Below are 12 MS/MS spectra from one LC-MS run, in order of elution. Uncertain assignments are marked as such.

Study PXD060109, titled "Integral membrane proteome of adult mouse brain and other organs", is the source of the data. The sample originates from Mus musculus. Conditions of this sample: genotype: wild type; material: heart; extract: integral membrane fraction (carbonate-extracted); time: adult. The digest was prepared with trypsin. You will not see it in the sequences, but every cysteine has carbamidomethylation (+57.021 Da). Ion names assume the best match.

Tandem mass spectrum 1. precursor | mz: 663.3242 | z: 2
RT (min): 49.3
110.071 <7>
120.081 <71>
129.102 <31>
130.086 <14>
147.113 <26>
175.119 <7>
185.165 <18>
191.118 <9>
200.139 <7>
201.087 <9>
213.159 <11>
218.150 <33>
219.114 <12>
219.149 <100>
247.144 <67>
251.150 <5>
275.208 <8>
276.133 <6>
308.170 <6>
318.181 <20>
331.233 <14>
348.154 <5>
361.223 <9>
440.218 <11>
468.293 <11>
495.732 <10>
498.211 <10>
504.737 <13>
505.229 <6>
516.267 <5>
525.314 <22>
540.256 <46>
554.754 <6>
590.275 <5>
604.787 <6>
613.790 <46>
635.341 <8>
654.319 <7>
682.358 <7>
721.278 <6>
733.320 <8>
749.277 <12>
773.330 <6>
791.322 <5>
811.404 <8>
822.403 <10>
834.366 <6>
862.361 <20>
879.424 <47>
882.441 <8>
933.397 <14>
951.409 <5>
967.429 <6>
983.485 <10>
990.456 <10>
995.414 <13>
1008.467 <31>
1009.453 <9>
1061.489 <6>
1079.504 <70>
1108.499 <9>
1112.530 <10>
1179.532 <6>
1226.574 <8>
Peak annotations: [(147.11, "y1 +K"), (218.15, "y2 +A"), (331.23, "y3 +L"), (468.29, "y4 +H"), (525.31, "y5 +G"), (822.40, "y7 +CH"), (879.42, "y8 +G"), (440.22, "y8^2"), (1008.47, "y9 +E"), (504.74, "y9^2"), (1079.50, "y10 +A"), (540.26, "y10^2"), (1226.57, "y11 +F"), (613.79, "y11^2"), (247.14, "b2 +VF"), (318.18, "b3 +A"), (995.41, "b9"), (498.21, "b9^2"), (1108.50, "b10 +L"), (554.75, "b10^2"), (1179.53, "b11 +A"), (590.28, "b11^2"), (129.10, "y1-H2O"), (130.09, "y1-NH3"), (200.14, "y2-H2O"), (990.46, "y9-H2O"), (495.73, "y9-H2O^2"), (1061.49, "y10-H2O"), (604.79, "y11-H2O^2"), (219.15, "a2"), (654.32, "precursor-H2O^2"), (191.12, "int FA-CO"), (201.09, "int AE"), (219.11, "int FA"), (251.15, "int HL"), (308.17, "int GHL"), (348.15, "int FAE"), (110.07, "imm H"), (120.08, "imm F")]
Candidate: VFAEGCHGHLAK (prob. 99%)

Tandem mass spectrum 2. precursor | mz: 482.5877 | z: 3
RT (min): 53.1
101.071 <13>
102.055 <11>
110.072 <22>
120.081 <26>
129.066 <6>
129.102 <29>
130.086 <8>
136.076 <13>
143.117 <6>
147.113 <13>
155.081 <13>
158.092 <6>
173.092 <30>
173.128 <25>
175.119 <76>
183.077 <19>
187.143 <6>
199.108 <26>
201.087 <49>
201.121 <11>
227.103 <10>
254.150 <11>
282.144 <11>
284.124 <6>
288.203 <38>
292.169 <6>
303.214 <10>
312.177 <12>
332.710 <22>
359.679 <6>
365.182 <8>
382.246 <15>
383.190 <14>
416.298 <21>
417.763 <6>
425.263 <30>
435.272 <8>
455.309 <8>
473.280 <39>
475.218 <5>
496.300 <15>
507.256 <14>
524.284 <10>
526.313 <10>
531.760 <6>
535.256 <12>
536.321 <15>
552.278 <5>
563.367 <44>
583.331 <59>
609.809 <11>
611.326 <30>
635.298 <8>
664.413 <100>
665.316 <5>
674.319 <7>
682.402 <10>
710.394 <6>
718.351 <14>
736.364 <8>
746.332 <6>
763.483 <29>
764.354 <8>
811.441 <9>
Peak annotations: [(175.12, "y1 +R"), (312.18, "y2 +H"), (425.26, "y3 +L"), (496.30, "y4 +A"), (611.33, "y5 +S(fo)"), (710.39, "y6 +V"), (811.44, "y7 +T"), (507.26, "b5"), (736.36, "b7 +QT"), (158.09, "y1-NH3"), (718.35, "b7-H2O"), (359.68, "b7-H2O^2"), (101.07, "imm Q"), (110.07, "imm H"), (120.08, "imm F")]
Candidate: KGSSFQTVS(fo)ALHR (prob. 30%); else KGSSFQT(fo)VSALHR (prob. 20%)
Same sequence; the site is what is uncertain.

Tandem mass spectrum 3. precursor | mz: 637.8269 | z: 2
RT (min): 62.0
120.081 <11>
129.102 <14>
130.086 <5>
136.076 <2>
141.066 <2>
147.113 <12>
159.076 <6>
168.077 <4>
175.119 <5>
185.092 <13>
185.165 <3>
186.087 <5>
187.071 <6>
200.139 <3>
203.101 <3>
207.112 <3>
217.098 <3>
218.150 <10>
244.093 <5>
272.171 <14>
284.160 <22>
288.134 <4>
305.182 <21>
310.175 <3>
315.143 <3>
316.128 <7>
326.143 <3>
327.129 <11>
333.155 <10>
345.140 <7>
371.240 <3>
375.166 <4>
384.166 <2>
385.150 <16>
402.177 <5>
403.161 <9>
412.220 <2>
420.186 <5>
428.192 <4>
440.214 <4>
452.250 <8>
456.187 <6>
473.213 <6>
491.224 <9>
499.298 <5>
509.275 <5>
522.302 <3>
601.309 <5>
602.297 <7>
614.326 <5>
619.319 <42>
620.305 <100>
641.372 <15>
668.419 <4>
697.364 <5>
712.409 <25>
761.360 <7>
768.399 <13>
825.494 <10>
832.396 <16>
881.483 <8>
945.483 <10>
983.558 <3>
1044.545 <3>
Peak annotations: none
Candidate: none found

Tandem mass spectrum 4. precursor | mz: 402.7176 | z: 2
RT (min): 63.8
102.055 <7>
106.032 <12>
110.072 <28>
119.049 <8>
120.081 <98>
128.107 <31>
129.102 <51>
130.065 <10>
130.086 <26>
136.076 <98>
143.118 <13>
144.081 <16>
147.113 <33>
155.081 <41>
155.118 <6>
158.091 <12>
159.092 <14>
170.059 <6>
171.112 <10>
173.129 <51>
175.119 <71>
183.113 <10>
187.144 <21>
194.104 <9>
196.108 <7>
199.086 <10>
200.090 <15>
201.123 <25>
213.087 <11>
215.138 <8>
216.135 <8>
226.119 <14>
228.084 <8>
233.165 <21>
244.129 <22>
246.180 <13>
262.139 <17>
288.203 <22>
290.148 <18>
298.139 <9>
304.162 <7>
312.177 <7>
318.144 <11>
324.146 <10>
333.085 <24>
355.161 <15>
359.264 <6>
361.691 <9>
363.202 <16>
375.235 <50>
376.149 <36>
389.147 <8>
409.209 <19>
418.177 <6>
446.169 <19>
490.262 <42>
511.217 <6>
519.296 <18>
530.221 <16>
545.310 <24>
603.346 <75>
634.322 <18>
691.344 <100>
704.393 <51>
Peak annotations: [(147.11, "y1 +K"), (246.18, "y2 +V"), (359.26, "y3 +L"), (519.30, "y4 +C"), (634.32, "y5 +D"), (691.34, "y6 +G"), (171.11, "b2 +LG"), (446.17, "b4 +DC"), (129.10, "y1-H2O"), (130.09, "y1-NH3"), (143.12, "a2"), (418.18, "a4")]
Candidate: LGDCLVK (prob. 99%)

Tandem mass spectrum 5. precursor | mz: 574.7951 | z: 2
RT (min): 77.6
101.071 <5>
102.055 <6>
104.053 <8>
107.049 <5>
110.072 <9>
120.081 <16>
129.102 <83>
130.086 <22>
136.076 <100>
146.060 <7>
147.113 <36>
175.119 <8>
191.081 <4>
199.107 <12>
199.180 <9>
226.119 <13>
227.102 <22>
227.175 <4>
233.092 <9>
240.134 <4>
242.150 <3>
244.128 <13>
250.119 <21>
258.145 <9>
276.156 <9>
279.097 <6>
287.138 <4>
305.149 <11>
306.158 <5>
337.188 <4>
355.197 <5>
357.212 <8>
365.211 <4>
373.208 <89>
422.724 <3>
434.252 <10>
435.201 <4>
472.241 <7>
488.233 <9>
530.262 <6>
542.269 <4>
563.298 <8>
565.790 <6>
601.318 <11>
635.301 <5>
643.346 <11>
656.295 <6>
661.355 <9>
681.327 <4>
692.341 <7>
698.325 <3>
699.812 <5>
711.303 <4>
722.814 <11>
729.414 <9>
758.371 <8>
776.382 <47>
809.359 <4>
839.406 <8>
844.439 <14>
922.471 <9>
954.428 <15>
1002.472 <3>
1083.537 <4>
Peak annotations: [(147.11, "y1 +K"), (276.16, "y2 +E"), (373.21, "y3 +P"), (488.23, "y4 +D"), (601.32, "y5 +I"), (729.41, "y6 +K"), (365.21, "y6^2"), (844.44, "y7 +D"), (422.72, "y7^2"), (305.15, "b2 +(fo)-LY"), (661.36, "b5 +DKI"), (776.38, "b6 +D"), (1002.47, "b8 +PE"), (129.10, "y1-H2O"), (130.09, "y1-NH3"), (258.15, "y2-H2O"), (355.20, "y3-H2O"), (287.14, "b2-H2O"), (530.26, "b4-H2O"), (643.35, "b5-H2O"), (758.37, "b6-H2O"), (565.79, "precursor-H2O^2"), (199.11, "int PE-CO"), (227.10, "int PE"), (244.13, "int DK"), (279.10, "int YD"), (357.21, "int DKI"), (472.24, "int DKID"), (102.06, "imm E"), (136.08, "imm Y")]
Candidate: (fo)-LYDKIDPEK (prob. 85%)

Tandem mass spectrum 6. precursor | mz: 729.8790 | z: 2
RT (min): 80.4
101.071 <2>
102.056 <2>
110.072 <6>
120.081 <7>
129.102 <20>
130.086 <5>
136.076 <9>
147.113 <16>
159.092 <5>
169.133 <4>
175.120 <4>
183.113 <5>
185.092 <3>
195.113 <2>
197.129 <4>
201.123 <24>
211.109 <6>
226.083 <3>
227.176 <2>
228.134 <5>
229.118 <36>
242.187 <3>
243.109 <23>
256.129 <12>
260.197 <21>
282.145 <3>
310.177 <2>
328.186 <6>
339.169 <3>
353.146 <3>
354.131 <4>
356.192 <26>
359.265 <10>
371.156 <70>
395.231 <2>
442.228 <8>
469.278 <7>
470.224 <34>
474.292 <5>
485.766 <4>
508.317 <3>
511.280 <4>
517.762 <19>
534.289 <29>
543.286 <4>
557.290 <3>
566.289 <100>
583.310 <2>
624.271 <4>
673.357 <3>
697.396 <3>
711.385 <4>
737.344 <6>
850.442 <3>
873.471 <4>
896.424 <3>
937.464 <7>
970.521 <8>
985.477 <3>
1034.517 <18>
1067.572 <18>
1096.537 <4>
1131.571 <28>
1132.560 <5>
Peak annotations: [(147.11, "y1 +K"), (624.27, "y5"), (737.34, "y6 +I"), (937.46, "y8 +SI"), (1034.52, "y9 +P"), (517.76, "y9^2"), (1131.57, "y10 +P"), (566.29, "y10^2"), (229.12, "b2 +EV"), (328.19, "b3 +V"), (129.10, "y1-H2O"), (130.09, "y1-NH3"), (873.47, "y8-CH4SO"), (970.52, "y9-CH4SO"), (485.77, "y9-CH4SO^2"), (1067.57, "y10-CH4SO"), (534.29, "y10-CH4SO^2"), (211.11, "b2-H2O"), (310.18, "b3-H2O"), (102.06, "a1"), (201.12, "a2"), (169.13, "int VP-CO"), (185.09, "int PS"), (195.11, "int PP"), (197.13, "int VP"), (227.18, "int II"), (282.15, "int PPS"), (395.23, "int PPSI"), (508.32, "int PPSII"), (101.07, "imm Q")]
Candidate: EVVPPSIIM(ox)S(fo)SQK (prob. 45%); else EVVPPSIIM(ox)SS(fo)QK (prob. 45%)
Same sequence; the site is what is uncertain.

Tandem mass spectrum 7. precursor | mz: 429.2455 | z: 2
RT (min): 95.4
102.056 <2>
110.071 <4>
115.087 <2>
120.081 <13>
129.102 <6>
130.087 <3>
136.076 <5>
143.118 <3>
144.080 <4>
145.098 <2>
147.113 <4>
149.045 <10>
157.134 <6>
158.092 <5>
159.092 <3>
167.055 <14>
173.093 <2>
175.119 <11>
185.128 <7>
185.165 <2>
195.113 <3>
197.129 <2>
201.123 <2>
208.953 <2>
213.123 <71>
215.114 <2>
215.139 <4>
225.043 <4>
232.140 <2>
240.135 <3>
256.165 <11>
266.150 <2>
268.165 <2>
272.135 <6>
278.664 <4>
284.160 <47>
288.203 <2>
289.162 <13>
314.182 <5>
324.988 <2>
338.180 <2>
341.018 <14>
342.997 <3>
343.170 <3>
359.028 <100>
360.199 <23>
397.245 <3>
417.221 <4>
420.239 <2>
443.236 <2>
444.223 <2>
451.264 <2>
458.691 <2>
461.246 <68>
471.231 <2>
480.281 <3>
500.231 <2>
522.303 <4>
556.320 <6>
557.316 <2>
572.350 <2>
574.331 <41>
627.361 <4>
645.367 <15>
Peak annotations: [(175.12, "y1 +R"), (232.14, "y2 +G"), (289.16, "y3 +G"), (360.20, "y4 +A"), (461.25, "y5 +T"), (574.33, "y6 +L"), (645.37, "y7 +A"), (213.12, "b2 +(fo)-LA"), (284.16, "b3 +A"), (397.25, "b4 +L"), (158.09, "y1-NH3"), (215.11, "y2-NH3"), (272.14, "y3-NH3"), (343.17, "y4-NH3"), (443.24, "y5-H2O"), (444.22, "y5-NH3"), (556.32, "y6-H2O"), (278.66, "y6-H2O^2"), (627.36, "y7-H2O"), (314.18, "y7-H2O^2"), (195.11, "b2-H2O"), (266.15, "b3-H2O"), (480.28, "b5-H2O"), (185.13, "a2"), (256.17, "a3"), (420.24, "precursor-H2O^2"), (145.10, "int TA-CO"), (173.09, "int TA"), (197.13, "int LT-H2O"), (215.14, "int LT")]
Candidate: (fo)-LAALTAGGR (prob. 85%)

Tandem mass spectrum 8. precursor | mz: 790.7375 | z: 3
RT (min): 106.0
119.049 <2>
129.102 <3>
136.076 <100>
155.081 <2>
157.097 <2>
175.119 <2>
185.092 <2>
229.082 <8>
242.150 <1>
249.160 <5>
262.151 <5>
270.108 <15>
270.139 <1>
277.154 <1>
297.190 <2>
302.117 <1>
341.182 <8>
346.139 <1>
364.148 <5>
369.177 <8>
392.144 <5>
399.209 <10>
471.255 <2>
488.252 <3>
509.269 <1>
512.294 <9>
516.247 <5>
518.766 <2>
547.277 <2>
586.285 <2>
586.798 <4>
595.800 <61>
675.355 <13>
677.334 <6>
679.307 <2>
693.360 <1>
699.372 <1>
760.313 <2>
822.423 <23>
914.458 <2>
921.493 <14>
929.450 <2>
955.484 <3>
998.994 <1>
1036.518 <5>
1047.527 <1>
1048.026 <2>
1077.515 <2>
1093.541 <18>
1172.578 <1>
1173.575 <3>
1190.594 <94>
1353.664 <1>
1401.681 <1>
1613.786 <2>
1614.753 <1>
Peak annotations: [(471.26, "y5"), (586.29, "y6 +D"), (699.37, "y7 +L"), (914.46, "y9 +NT"), (1077.52, "y10 +Y"), (1190.59, "y11 +L"), (595.80, "y11^2"), (1401.68, "y13 +PN"), (1613.79, "y15 +PD"), (955.48, "y18^2 +PAK"), (998.99, "y19^2 +S"), (1047.53, "y20^2 +P"), (277.15, "b2 +YL"), (129.10, "y1-H2O"), (341.18, "y7-H2O^2"), (1172.58, "y11-H2O"), (1173.58, "y11-NH3"), (586.80, "y11-H2O^2"), (249.16, "a2"), (157.10, "int PS-CO"), (185.09, "int PS"), (297.19, "int PAK"), (488.25, "int PNLY"), (509.27, "int PAKPD"), (136.08, "imm Y"), (1048.03, "y20^2 13C")]
Candidate: YLPSPAKPDPNLYNTLDLN(-nh3)GGK (prob. 70%)

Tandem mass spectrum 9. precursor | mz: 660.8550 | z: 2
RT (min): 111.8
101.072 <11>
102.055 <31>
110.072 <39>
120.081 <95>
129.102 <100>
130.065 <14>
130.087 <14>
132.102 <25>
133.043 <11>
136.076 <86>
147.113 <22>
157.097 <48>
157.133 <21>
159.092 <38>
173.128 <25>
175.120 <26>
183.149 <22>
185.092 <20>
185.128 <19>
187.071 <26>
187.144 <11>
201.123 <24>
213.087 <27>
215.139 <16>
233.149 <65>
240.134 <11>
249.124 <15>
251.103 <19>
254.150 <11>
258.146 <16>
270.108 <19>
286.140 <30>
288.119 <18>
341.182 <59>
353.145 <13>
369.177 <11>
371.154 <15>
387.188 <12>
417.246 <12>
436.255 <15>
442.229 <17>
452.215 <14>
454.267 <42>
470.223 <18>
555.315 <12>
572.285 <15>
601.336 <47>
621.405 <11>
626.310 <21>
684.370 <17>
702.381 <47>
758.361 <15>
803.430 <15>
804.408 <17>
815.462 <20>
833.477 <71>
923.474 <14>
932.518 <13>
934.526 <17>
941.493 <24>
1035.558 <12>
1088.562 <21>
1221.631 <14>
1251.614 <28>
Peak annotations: [(132.10, "y1 +L"), (233.15, "y2 +T"), (621.41, "y5 +KLF"), (833.48, "y7 +PD"), (417.25, "y7^2"), (934.53, "y8 +T"), (1035.56, "y9 +T"), (1221.63, "y11 +GE"), (157.10, "b2 +VG"), (286.14, "b3 +E"), (387.19, "b4 +T"), (941.49, "b9"), (1088.56, "b10 +F"), (215.14, "y2-H2O"), (815.46, "y7-H2O"), (369.18, "b4-H2O"), (470.22, "b5-H2O"), (923.47, "b9-H2O"), (129.10, "a2"), (258.15, "a3"), (270.11, "int GET-H2O"), (288.12, "int GET"), (341.18, "int PDK"), (442.23, "int TPDK"), (454.27, "int PDKL"), (601.34, "int PDKLF"), (702.38, "int PDKLFT"), (102.06, "imm E"), (120.08, "imm F")]
Candidate: VGETTPDKLFTL (prob. 99%)

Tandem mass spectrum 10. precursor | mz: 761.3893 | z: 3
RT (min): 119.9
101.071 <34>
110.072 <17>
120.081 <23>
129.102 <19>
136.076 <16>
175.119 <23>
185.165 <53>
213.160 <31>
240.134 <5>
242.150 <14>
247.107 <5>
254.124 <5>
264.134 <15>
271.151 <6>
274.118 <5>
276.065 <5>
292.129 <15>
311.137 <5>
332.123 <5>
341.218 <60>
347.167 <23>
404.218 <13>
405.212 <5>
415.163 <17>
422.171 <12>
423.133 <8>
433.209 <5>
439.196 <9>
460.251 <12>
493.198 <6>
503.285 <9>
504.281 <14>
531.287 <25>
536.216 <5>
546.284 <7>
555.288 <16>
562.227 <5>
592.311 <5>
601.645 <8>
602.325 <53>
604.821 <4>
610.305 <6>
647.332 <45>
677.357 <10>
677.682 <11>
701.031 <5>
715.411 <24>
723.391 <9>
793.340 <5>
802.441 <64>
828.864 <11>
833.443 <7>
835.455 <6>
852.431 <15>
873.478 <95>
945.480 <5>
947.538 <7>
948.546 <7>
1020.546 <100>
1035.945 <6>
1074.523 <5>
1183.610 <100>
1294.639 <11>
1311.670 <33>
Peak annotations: [(945.48, "y9"), (1074.52, "y10 +E"), (271.15, "b2 +NR"), (610.31, "b6"), (723.39, "b7 +L"), (852.43, "b8 +E"), (555.29, "b10^2 +KE"), (604.82, "b11^2 +V"), (254.12, "b2-NH3"), (546.28, "b10-H2O^2"), (110.07, "imm H"), (136.08, "imm Y")]
Candidate: NRPGNALEKEVESIGAHLNAY (prob. 90%)

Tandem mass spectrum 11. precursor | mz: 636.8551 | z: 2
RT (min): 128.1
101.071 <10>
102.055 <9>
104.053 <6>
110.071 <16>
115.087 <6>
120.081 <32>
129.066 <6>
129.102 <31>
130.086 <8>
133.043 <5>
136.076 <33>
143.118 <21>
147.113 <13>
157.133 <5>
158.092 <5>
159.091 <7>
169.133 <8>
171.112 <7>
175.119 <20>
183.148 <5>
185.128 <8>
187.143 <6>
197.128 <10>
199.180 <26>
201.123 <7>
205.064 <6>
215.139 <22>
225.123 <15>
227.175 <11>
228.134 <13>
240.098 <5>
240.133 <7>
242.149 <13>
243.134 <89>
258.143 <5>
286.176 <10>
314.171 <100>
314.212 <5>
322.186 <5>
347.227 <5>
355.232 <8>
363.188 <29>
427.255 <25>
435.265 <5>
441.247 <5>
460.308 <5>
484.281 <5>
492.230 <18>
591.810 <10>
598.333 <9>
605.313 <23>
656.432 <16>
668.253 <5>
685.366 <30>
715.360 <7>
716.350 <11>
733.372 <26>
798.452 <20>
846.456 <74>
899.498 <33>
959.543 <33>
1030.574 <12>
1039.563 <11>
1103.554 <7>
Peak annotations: [(147.11, "y1 +K"), (363.19, "y3 +SE"), (492.23, "y4 +E"), (605.31, "y5 +I"), (733.37, "y6 +Q"), (846.46, "y7 +L"), (959.54, "y8 +I"), (1030.57, "y9 +A"), (243.13, "b2 +(fo)-TL"), (314.17, "b3 +A"), (427.26, "b4 +I"), (129.10, "y1-H2O"), (130.09, "y1-NH3"), (258.14, "y2-H2O"), (715.36, "y6-H2O"), (716.35, "y6-NH3"), (225.12, "b2-H2O"), (102.06, "a1"), (215.14, "a2"), (286.18, "a3"), (157.13, "int LA-CO"), (185.13, "int LA"), (199.18, "int IL-CO"), (227.18, "int IL"), (242.15, "int LQ"), (355.23, "int ILQ"), (101.07, "imm Q")]
Candidate: (fo)-TLAILQIESEK (prob. 80%); else T(fo)LAILQIESEK (prob. 10%)
Same sequence; the site is what is uncertain.

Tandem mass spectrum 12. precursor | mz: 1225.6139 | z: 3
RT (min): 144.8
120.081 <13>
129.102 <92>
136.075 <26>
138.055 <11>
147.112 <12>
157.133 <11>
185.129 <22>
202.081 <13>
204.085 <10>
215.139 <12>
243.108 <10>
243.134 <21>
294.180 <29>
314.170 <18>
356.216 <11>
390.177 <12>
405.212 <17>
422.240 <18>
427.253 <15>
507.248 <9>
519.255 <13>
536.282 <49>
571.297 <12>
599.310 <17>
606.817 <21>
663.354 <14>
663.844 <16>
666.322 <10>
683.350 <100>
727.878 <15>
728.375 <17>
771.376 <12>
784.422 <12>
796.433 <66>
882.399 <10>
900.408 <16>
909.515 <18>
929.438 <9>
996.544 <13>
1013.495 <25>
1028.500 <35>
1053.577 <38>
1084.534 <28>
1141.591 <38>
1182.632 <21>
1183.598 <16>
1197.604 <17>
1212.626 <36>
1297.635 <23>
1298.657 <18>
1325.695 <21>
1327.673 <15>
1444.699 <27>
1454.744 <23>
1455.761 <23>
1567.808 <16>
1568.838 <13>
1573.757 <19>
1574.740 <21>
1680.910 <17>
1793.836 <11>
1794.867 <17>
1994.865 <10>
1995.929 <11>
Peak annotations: [(147.11, "y1 +K"), (294.18, "y2 +F"), (422.24, "y3 +Q"), (536.28, "y4 +N"), (683.35, "y5 +F"), (796.43, "y6 +I"), (909.52, "y7 +I"), (996.54, "y8 +S"), (1053.58, "y9 +G"), (1182.63, "y10 +E"), (1297.64, "y11 +D"), (1444.70, "y12 +F"), (1573.76, "y13 +E"), (1793.84, "y15 +GY"), (599.31, "b5"), (771.38, "b7 +GD"), (929.44, "b9 +AS"), (1028.50, "b10 +V"), (1141.59, "b11 +I"), (571.30, "b11^2"), (1212.63, "b12 +A"), (606.82, "b12^2"), (1325.70, "b13 +L"), (663.35, "b13^2"), (1454.74, "b14 +E"), (727.88, "b14^2"), (1567.81, "b15 +L"), (784.42, "b15^2"), (1680.91, "b16 +L"), (129.10, "y1-H2O"), (405.21, "y3-NH3"), (519.26, "y4-NH3"), (666.32, "y5-NH3"), (157.13, "int IA-CO"), (185.13, "int IA"), (202.08, "int NS"), (215.14, "int LE-CO"), (243.11, "int NQ"), (243.13, "int LE"), (314.17, "int ALE"), (356.22, "int LEL"), (390.18, "int FNQ"), (427.25, "int IALE"), (120.08, "imm F"), (136.08, "imm Y"), (728.38, "b14^2 13C")]
Candidate: KPPT(fo)FGDASVIALELLNSGYEFDEGSIIFNQFK (prob. 75%); else KPPTFGDAS(fo)VIALELLNSGYEFDEGSIIFNQFK (prob. 5%)
Same sequence; the site is what is uncertain.